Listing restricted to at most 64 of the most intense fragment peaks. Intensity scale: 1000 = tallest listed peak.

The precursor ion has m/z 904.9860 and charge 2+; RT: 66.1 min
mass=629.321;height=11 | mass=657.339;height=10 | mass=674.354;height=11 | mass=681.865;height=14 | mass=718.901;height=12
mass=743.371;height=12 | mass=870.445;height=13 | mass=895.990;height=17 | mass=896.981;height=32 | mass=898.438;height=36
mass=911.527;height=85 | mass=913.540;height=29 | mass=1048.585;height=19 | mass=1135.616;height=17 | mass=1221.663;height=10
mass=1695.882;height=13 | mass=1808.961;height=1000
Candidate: IGFENLSHPLLNPTTR, fairly confident, 90%
Mods: none | Calculated mass: 1807.9581 Da | Precursor error: -0.4 ppm | Backbone bonds with an ion: 6 of 15 | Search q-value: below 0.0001 | Precursor neutral mass: 1807.957 Da
Peak assignments:
911.527,y8
1048.585,y9
1135.616,y10
681.865,y12++
1695.882,y15
674.354,b6
898.438,b8
1221.663,b11
743.371,b7-H2O
870.445,a8
895.990,p-H2O++
1808.961,p

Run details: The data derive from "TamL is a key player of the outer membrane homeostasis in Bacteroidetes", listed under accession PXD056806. Derived from Flavobacterium johnsoniae. Recorded for this sample: medium: CYE medium. The protein sample was treated with trypsin for digestion. The mass spectrometer was timsTOF Pro.